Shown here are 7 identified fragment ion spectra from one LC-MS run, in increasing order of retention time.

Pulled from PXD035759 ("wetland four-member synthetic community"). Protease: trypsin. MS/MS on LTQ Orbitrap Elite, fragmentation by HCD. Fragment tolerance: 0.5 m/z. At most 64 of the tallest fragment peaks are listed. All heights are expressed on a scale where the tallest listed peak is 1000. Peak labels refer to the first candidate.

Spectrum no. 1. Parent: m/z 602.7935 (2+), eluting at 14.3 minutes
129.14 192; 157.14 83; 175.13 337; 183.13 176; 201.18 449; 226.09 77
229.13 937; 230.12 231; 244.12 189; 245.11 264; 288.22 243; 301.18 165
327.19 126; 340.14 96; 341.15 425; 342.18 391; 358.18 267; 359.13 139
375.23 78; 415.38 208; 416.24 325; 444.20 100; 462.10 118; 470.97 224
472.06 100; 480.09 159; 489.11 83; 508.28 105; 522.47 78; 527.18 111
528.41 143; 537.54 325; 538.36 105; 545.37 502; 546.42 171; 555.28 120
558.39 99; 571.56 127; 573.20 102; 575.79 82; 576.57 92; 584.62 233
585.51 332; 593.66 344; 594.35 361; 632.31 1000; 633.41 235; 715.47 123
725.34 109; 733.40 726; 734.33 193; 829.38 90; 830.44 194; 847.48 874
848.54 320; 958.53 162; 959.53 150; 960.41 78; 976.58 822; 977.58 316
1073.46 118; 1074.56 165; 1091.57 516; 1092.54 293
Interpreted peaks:
  157.14 y1-H2O
  175.13 y1
  201.18 a2
  229.13 b2
  288.22 y2
  340.14 b3-H2O
  358.18 b3
  416.24 y3
  444.20 a4
  545.37 y4
  555.28 b5-H2O
  573.20 b5
  593.66 precursor-H2O^2+
  632.31 y5
  633.41 y5 isotope
  733.40 y6
  734.33 y6 isotope
  829.38 y7-H2O
  830.44 y7-NH3
  847.48 y7
  848.54 y7 isotope
  976.58 y8
  977.58 y8 isotope
  1073.46 y9-H2O
  1091.57 y9
  1092.54 y9 isotope
Candidates:
1. LDENTSEQIR | 99%

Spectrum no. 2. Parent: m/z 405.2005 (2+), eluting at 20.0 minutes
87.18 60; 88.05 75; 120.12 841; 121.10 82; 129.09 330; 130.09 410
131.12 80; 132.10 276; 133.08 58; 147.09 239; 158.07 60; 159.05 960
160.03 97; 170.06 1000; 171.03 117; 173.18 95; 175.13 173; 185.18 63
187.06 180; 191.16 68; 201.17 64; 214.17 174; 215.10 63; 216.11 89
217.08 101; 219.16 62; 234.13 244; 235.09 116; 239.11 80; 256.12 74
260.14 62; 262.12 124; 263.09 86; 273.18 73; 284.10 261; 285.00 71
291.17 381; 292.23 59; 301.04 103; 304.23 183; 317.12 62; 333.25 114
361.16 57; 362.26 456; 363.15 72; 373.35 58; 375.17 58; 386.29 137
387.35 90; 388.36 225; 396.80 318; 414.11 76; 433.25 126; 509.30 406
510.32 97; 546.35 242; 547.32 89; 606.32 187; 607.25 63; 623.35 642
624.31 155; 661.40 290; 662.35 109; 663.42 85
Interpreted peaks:
  120.12 imm(F)
  129.09 y1-H2O
  130.09 y1-NH3
  147.09 y1
  216.11 y2-H2O
  234.13 y2
  284.10 b2-NH3
  291.17 y3
  301.04 b2
  362.26 y4
  363.15 y4 isotope
  509.30 y5
  510.32 y5 isotope
  606.32 y6-NH3
  607.25 y6-NH3 isotope
  623.35 y6
  624.31 y6 isotope
Candidates:
1. WNFAGSK | 99%

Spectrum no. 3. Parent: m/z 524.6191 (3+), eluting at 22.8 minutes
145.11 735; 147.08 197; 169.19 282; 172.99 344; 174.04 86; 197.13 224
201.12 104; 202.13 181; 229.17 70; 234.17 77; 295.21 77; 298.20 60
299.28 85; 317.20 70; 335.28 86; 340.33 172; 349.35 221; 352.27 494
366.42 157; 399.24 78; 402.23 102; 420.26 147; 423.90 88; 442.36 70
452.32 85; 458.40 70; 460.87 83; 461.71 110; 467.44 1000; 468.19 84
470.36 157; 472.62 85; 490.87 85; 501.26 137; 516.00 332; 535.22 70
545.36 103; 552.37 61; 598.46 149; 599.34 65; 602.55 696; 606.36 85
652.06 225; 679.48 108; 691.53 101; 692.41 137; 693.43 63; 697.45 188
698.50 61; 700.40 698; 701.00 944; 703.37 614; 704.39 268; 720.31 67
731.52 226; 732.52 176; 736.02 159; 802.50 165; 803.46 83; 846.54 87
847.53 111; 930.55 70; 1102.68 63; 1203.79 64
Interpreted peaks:
  145.11 a2
  147.08 y1
  172.99 b2
  234.17 y2
  352.27 y6^2+
  420.26 y3
  442.36 a5
  452.32 b5-H2O
  467.44 y13^3+
  470.36 b5
  501.26 y9^2+
  535.22 y4
  602.55 y11^2+
  606.36 y5
  652.06 y12^2+
  691.53 y13-H2O^2+
  700.40 y13^2+
  703.37 y6
  704.39 y6 isotope
  736.02 y14^2+
  802.50 y7
  803.46 y7 isotope
  930.55 y8
  1102.68 y10
  1203.79 y11
Candidates:
1. TAPVTTAKVPADWSK | 99%

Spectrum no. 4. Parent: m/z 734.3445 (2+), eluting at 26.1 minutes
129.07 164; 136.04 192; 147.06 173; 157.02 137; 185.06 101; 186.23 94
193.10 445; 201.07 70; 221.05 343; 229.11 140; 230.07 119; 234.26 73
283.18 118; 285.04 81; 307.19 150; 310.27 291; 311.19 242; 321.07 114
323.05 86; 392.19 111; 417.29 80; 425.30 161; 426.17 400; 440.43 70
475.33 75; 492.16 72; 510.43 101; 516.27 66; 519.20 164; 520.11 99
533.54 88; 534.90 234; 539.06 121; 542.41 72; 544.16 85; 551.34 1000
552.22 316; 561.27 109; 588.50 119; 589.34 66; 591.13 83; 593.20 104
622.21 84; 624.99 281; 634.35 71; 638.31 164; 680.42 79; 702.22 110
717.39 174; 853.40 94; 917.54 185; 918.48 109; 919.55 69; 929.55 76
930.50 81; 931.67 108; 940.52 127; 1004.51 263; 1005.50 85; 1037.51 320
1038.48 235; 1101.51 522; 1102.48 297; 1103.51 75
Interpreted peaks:
  129.07 y1-H2O
  136.04 imm(Y)
  147.06 y1
  229.11 b2
  392.19 b3
  417.29 y4
  516.27 y5
  539.06 b4 or y9^2+
  929.55 y8
Candidates:
1. VEYM[Oxidation]SYYVAQAK | 90%

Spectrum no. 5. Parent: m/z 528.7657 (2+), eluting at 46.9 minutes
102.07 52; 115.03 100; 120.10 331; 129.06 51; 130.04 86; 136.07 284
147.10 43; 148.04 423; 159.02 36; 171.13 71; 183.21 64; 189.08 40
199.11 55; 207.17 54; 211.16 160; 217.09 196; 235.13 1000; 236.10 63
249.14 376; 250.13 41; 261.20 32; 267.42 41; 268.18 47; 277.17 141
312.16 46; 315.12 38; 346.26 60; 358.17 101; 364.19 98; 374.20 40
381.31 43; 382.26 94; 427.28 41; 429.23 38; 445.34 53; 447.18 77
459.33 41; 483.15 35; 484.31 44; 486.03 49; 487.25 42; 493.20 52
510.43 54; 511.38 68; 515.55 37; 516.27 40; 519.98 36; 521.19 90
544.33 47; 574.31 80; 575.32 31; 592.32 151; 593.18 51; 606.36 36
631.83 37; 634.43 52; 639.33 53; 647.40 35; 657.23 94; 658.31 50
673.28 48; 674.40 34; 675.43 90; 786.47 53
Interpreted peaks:
  120.10 imm(F)
  130.04 y1-H2O
  148.04 y1
  217.09 y2-H2O
  235.13 y2
  249.14 a2
  277.17 b2
  346.26 b3-H2O
  364.19 b3
  382.26 y3
  447.18 b4-H2O
  544.33 b5-H2O
  574.31 y5-H2O
  575.32 y5-H2O isotope
  592.32 y5
  593.18 y5 isotope
  647.40 a6
  675.43 b6
Candidates:
1. YLSTPLFSE | 99%

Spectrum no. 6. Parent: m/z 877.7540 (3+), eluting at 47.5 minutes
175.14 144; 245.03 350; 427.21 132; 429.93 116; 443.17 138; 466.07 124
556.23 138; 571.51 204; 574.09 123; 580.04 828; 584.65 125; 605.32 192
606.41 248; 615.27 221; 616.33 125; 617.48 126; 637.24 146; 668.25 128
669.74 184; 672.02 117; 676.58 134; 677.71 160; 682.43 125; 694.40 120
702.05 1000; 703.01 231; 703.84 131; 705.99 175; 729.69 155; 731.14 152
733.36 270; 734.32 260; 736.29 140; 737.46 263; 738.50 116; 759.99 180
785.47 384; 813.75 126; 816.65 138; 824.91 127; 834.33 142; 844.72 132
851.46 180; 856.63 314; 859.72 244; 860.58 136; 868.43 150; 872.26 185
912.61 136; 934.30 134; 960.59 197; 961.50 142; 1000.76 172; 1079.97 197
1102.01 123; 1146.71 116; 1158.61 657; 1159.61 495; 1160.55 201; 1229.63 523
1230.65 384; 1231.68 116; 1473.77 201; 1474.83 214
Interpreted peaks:
  175.14 y1
  580.04 y10^2+
  605.32 y5
  615.27 b10^2+
  702.05 y12^2+
  733.36 y6
  737.46 b12^2+
  851.46 y15-H2O^2+
  912.61 b7
  960.59 y8
  961.50 y8 isotope
  1158.61 y10
  1159.61 y10 isotope
  1229.63 b10
  1230.65 b10 isotope
  1473.77 b12
  1474.83 b12 isotope
Candidates:
1. FTLWHVQTTDPM[Oxidation]PTNIQSDIDR | 90%

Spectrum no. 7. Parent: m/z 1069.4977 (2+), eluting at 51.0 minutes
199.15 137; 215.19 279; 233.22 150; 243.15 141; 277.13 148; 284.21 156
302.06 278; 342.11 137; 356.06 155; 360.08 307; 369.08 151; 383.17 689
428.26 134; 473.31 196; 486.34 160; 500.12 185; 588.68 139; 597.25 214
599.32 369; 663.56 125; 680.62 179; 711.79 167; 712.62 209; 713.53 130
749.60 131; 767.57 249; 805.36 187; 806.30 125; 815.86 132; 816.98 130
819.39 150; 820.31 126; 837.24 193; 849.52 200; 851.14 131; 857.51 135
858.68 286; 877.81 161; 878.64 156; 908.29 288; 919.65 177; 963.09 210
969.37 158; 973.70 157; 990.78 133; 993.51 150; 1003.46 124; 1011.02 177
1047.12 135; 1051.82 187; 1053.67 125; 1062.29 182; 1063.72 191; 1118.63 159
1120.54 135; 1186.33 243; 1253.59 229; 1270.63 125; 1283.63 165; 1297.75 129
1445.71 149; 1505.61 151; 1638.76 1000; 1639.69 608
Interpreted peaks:
  215.19 b2
  342.11 y3-H2O
  360.08 y3
  383.17 b4-H2O
  473.31 y4
  500.12 b5
  597.25 b6
  837.24 b8-H2O
  1120.54 y11
  1283.63 y12
  1638.76 y15
  1639.69 y15 isotope
Candidates:
1. VDVSVPEEYMGDVMGGLNAR | 90%